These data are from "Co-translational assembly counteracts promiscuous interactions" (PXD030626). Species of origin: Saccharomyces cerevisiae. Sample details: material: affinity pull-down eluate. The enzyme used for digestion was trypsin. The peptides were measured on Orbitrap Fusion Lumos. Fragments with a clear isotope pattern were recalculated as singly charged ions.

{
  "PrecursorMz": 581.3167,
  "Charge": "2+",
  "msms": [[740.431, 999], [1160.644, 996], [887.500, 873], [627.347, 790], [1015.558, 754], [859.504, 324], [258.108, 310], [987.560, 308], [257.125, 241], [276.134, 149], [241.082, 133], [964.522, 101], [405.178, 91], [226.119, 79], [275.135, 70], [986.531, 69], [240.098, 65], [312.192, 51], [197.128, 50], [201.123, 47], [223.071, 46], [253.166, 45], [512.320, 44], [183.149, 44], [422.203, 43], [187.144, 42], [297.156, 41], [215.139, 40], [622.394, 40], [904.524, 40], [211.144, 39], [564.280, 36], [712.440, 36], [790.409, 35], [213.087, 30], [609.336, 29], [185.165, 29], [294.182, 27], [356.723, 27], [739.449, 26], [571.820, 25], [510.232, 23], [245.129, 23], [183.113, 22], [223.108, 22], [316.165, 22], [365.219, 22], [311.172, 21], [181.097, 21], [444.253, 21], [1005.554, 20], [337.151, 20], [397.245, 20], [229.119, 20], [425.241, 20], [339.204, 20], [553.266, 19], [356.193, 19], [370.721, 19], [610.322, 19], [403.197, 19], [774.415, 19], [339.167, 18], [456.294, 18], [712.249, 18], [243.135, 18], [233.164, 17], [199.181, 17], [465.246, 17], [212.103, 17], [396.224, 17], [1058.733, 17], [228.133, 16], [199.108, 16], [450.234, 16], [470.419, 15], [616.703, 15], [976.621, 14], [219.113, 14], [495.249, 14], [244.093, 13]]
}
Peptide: LRLEDIFQQ - high
Mods: none | Error: -0.1 ppm | Share of listed intensity explained: 66% | Protein match: DNA-directed RNA polymerase III subunit RPC2 (RET1, P22276) | Species: Saccharomyces cerevisiae | Observed mass: 1160.619 Da | Residues whose order the peaks leave open: L1-E4
Fragment assignments:
* 275.135 = y2+
* 422.203 = y3+
* 512.320 = b4+
* 627.347 = b5+
* 740.431 = b6+
* 370.721 = b6++
* 887.500 = b7+
* 444.253 = b7++
* 1015.558 = b8+
* 257.125 = y2-H2O+
* 258.108 = y2-NH3+
* 405.178 = y3-NH3+
* 253.166 = b2-NH3+
* 609.336 = b5-H2O+
* 610.322 = b5-NH3+
* 712.440 = a6+
* 859.504 = a7+
* 987.560 = a8+
* 201.123 = internal-DI-CO
* 215.139 = internal-LE-CO
* 229.119 = internal-DI
* 243.135 = internal-LE
* 276.134 = internal-FQ